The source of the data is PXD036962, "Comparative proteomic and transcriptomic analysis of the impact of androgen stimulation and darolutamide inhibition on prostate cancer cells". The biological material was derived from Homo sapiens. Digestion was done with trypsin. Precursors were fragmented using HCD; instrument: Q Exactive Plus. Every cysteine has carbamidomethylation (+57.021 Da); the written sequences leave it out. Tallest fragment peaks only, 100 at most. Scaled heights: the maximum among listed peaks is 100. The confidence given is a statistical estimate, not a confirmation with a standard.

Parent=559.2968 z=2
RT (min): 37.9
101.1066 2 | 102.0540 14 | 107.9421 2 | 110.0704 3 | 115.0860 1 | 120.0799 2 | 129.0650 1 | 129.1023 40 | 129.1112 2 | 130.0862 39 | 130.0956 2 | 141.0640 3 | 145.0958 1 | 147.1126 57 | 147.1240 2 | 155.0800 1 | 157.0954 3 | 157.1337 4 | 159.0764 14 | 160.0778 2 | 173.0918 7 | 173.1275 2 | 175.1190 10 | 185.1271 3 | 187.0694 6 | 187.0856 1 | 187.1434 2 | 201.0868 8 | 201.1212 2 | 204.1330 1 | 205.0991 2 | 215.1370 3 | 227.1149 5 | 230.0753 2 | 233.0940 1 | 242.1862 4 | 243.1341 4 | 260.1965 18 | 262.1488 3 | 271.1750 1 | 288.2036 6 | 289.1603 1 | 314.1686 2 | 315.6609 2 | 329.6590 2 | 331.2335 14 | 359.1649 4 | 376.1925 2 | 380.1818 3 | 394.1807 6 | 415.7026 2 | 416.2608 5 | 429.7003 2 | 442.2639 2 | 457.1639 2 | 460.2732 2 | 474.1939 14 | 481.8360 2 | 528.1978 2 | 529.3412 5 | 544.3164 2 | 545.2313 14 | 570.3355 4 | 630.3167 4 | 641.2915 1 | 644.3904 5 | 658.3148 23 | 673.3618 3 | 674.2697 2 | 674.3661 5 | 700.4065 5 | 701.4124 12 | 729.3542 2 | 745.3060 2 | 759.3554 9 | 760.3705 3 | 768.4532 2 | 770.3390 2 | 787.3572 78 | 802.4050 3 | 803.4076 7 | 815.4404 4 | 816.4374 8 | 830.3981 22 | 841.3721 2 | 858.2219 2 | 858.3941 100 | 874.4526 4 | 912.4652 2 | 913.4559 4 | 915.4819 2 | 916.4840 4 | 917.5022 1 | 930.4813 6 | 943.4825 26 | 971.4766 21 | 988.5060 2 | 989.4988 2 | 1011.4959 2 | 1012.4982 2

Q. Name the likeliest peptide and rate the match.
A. SRDDALEAIK, probability 0.99

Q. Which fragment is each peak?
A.
  147.1126 y1
  260.1965 y2
  331.2335 y3
  460.2732 y4
  644.3904 y6
  874.4526 y8
  359.1649 b3
  474.1939 b4
  545.2313 b5
  658.3148 b6
  329.6590 b6++
  787.3572 b7
  394.1807 b7++
  858.3941 b8
  429.7003 b8++
  971.4766 b9
  129.1023 y1-H2O
  130.0862 y1-NH3
  242.1862 y2-H2O
  442.2639 y4-H2O
  227.1149 b2-NH3
  457.1639 b4-NH3
  641.2915 b6-NH3
  841.3721 b8-NH3
  630.3167 a6
  830.3981 a8
  943.4825 a9
  157.1337 internal-AL-CO
  159.0764 internal-DA-CO
  173.0918 internal-EA-CO
  185.1271 internal-AL
  187.0694 internal-DA
  201.0868 internal-EA
  215.1370 internal-LE-CO
  243.1341 internal-LE
  314.1686 internal-ALE
  101.1066 imm K
  102.0540 imm E
  160.0778 internal-DA-CO 13C

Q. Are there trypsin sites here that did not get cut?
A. n = 1; after R2.

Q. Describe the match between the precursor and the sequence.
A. The calculated m/z equals 559.2960; accordingly, the error equals +1.4 ppm.

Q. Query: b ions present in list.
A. b3, b4, b5, b6, b7, b8 and b9.

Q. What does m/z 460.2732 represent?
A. Assignment for m/z 460.2732: y4, i.e. the last 4 residues (EAIK), charge 1+.